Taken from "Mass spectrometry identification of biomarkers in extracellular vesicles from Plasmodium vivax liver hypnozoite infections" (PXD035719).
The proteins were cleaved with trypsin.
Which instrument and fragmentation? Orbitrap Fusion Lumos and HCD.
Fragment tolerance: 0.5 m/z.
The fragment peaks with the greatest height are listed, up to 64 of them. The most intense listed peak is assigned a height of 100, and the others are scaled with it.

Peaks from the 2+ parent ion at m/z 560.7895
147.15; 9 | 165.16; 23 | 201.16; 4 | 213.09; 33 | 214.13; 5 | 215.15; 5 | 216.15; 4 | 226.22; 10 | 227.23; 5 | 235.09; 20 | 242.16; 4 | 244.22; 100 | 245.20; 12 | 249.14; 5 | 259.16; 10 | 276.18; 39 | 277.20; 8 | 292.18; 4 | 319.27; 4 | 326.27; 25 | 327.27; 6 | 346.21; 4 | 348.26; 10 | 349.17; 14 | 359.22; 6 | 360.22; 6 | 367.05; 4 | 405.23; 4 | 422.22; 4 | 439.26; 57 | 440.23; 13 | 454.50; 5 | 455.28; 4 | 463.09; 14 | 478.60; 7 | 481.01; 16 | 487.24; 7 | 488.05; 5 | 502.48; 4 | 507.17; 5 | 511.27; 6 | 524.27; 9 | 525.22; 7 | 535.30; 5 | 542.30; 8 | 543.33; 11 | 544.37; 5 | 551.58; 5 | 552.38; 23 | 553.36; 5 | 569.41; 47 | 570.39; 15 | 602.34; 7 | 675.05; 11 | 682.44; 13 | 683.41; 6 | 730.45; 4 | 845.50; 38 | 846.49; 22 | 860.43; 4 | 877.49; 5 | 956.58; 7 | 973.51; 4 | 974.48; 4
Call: FQM[Dioxidation]IPLDPK
Probability correct: 90%
Precursor error: +0.9 ppm
Explained intensity: 53%
Stretches of unproven order: P5-L6
Ions assigned: 244.22 (y2), 439.26 (b3), 569.41 (y5), 276.18 (b2), 845.50 (y7), 846.49 (y7 iso1), 570.39 (y5 iso1), 682.44 (y6), 440.23 (b3 iso1), 226.22 (y2-H2O), 259.16 (b2-NH3), 147.15 (y1), 524.27 (a4), 683.41 (y6 iso1), 359.22 (y3), 877.49 (b7), 535.30 (b4-NH3), 860.43 (b7-NH3), 973.51 (y8), 422.22 (b3-NH3), 974.48 (b8)